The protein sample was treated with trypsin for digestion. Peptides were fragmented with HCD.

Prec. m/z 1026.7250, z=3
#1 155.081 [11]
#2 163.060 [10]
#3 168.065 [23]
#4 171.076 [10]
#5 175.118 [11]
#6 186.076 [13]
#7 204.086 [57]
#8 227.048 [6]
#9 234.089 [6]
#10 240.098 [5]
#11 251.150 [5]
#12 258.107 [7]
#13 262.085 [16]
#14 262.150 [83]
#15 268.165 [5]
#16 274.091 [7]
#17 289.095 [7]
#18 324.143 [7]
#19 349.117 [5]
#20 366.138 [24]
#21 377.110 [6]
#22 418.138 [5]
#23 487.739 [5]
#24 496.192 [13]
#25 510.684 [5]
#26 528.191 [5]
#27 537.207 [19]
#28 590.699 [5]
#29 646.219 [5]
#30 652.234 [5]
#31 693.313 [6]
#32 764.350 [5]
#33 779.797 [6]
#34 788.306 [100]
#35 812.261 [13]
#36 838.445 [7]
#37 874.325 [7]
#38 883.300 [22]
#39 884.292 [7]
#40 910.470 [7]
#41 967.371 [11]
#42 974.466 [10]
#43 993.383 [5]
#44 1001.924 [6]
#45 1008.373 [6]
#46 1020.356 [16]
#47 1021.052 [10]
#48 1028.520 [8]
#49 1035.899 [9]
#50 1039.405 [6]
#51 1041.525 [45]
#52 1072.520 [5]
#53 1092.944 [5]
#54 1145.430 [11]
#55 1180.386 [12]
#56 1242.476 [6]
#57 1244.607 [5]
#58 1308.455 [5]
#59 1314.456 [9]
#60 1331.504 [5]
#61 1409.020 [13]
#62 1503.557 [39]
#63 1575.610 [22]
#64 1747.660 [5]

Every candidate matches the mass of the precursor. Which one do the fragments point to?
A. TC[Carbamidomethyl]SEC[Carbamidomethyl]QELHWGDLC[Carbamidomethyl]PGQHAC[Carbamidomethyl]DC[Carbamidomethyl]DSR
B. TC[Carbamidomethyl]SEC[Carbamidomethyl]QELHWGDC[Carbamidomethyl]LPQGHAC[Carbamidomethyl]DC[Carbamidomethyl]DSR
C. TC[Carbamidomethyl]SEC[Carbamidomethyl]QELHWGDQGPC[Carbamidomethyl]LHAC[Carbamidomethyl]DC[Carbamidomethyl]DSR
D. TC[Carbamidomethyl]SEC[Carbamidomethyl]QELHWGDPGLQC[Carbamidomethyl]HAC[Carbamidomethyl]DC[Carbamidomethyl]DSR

Choose D, TC[Carbamidomethyl]SEC[Carbamidomethyl]QELHWGDPGLQC[Carbamidomethyl]HAC[Carbamidomethyl]DC[Carbamidomethyl]DSR. Matches (b and y ions) = 21 for A, 21 for B, 21 for C and 24 for D.

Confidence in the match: 99%
Fragment annotation: 155.081: PG internal, 175.118: y(1), 234.089: a(2), 240.098: QE-H2O internal, 251.150: LH internal, 258.107: QE internal, 262.085: b(2), 262.150: y(2), 268.165: PGL internal, 289.095: C[Carbamidomethyl]Q internal, 324.143: HW internal, 349.117: b(3), 377.110: C[Carbamidomethyl]SE internal, 418.138: EC[Carbamidomethyl]Q internal, 496.192: HWGD internal, 510.684: y(8)(2+), 537.207: y(4), 590.699: y(9)(2+), 646.219: y(10)-NH3(2+), 652.234: y(5), 693.313: PGLQC[Carbamidomethyl]H internal, 779.797: y(13)-NH3(2+), 788.306: y(13)(2+), 812.261: y(6), 874.325: y(15)(2+), 883.300: y(7), 967.371: y(16)(2+), 1008.373: b(8), 1020.356: y(8), 1021.052: p-NH3(3+), 1035.899: y(17)(2+), 1145.430: b(9), 1180.386: y(9), 1308.455: y(10), 1331.504: b(10), 1409.020: b(23)(2+), 1503.557: b(12), 1575.610: y(13), 1747.660: y(15)